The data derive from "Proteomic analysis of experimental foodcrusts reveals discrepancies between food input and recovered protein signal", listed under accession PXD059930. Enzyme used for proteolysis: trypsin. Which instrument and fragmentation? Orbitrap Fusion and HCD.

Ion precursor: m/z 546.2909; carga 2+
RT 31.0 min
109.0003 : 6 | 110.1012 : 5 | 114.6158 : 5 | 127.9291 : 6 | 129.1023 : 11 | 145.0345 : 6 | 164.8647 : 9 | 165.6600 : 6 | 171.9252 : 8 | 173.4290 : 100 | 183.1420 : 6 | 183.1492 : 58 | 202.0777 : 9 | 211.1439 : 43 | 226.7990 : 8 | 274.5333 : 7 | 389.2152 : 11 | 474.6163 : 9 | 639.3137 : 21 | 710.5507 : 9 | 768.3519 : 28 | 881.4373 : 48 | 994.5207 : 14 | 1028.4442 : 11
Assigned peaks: y4 389.2152; y6 +SY 639.3137; y7 +E 768.3519; y8 +L 881.4373; y9 +L 994.5207; b2 +PL 211.1439; y1-H2O 129.1023; a2 183.1492
First choice: PLLESYGNAK
How sure: almost certain, 99%
Modified residues: none; Molecular formula: C49H78N12O16; Theoretical neutral mass: 1090.5659 Da; Matched intensity: 53%; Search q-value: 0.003; Measured neutral mass: 1090.567 Da; Peptide ends: one end was not made by the enzyme; Residues the ladder does not order: S5-Y6, G7-K10